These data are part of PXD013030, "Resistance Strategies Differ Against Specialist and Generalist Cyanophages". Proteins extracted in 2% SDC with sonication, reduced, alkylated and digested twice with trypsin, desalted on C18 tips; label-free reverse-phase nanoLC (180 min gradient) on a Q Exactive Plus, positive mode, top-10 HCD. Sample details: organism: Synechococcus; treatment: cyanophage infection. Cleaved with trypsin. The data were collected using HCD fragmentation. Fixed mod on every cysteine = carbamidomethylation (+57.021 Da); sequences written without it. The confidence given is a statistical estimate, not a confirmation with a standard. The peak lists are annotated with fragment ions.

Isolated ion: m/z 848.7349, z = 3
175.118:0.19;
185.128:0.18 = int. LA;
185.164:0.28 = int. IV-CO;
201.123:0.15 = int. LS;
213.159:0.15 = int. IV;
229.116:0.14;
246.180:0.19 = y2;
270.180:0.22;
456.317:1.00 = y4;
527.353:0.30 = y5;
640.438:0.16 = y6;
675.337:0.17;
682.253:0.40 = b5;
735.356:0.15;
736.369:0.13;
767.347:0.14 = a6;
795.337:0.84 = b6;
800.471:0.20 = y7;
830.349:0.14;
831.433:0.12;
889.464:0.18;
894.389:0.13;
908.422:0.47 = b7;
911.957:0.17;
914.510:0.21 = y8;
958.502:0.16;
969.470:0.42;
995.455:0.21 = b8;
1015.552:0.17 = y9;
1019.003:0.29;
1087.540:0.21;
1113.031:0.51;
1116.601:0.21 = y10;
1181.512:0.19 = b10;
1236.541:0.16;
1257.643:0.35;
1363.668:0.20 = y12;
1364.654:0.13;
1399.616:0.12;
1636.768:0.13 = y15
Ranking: {"HEDWNILSN(+0.98)ASCTTNCLAPIVK": "90%", "HEDWNILSNASCTTNCLAPIVK as its M+1 isotope": "5%"}
Deamidation and a 13C precursor both add about 1 Da.
Molecular formula: C108H170N30O37S2
Monoisotopic mass: 2543.1785 Da
Error: +1.7 ppm
Share of listed intensity explained: 59%
Bond coverage: 13 of 21
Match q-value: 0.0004
Observed mass: 2543.183 Da
Order not shown by the fragments: H1-N5, N9-A10, S11-C12, P19-I20, V21-K22